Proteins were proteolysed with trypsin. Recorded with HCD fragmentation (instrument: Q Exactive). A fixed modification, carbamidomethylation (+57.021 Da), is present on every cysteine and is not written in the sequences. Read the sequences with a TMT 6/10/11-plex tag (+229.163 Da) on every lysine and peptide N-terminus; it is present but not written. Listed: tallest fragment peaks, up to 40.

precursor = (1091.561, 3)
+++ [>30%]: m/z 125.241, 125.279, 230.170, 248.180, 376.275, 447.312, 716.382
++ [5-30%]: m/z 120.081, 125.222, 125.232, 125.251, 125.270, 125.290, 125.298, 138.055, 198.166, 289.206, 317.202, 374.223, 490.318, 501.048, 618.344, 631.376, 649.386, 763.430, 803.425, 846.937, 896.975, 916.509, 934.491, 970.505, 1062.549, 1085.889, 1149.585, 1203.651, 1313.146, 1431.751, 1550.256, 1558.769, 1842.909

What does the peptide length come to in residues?
Residues: 26.

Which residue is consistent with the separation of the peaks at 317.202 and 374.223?
A difference of 57.021 is observed; it matches glycine (G), residue mass 57.021.

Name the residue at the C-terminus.
Lysine [K].

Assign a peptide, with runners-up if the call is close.
- SGPFGQIFRPDNFVFGQSGAGNNW[Oxidation]AK (confidence 90%)

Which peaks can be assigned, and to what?
376.275,y1
447.312,y2
649.386,y3
763.430,y4
934.491,y6
1062.549,y8
1149.585,y9
317.202,b1
374.223,b2
618.344,b4
803.425,b6
916.509,b7
1431.751,b11
716.382,b11 2+
846.937,b13 2+
631.376,y3-H2O
289.206,a1
1085.889,precursor-NH3 3+
120.081,Imm-F
230.170,tag ion

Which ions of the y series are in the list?
y1, y2, y3, y4, y6, y8 and y9.

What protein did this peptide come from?
Tubulin beta chain (tubb5, A0A8C4ZP37), residues 78 to 103 (shared; other genes: 2).

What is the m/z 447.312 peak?
mz=447.312; ion=y2; description=the last 2 residues (AK), charge 1+

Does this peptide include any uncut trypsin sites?
No missed cleavages.